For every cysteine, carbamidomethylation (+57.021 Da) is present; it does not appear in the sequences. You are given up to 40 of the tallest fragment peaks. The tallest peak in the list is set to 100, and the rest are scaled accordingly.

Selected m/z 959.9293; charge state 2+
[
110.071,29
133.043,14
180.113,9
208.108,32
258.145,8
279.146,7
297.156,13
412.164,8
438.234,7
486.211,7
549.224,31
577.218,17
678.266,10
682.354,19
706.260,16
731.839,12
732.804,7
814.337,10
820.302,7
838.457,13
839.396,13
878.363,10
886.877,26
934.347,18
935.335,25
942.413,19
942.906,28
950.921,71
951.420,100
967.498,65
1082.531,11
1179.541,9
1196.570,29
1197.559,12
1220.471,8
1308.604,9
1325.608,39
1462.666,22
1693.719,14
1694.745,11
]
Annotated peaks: 110.07 = imm. H; 133.04 = imm. C(cam); 208.11 = b2-H2O; 258.15 = y2-NH3; 279.15 = b3-H2O; 297.16 = b3; 438.23 = y3; 577.22 = b5-NH3; 682.35 = y5; 706.26 = b6-NH3; 731.84 = y11²⁺; 732.80 = b12-NH3²⁺; 814.34 = b13-NH3²⁺; 820.30 = b7-NH3; 838.46 = y6; 878.36 = b14-NH3²⁺; 886.88 = b14²⁺; 934.35 = b8-H2O; 935.34 = b8-NH3; 950.92 = precursor-H2O²⁺; 951.42 = precursor-NH3²⁺; 967.50 = y7; 1082.53 = y8; 1179.54 = y9-NH3; 1196.57 = y9; 1220.47 = b10-NH3; 1325.61 = y10; 1462.67 = y11
Putative peptide: QPACHENDERPFYQK [confident, 99%]
Mods: only the fixed ones
Molecular formula: C82H119N25O27S
Calculated mass: 1917.8428 Da
Mass error: +0.7 ppm
Intensity explained: 79%
Backbone bonds with an ion: 10 of 14
Protein: Kappa-casein (CSN3, P07498)
Residues: 27-41

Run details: Source species: Homo sapiens. Peptides were generated by digestion with trypsin. Fragmented by HCD.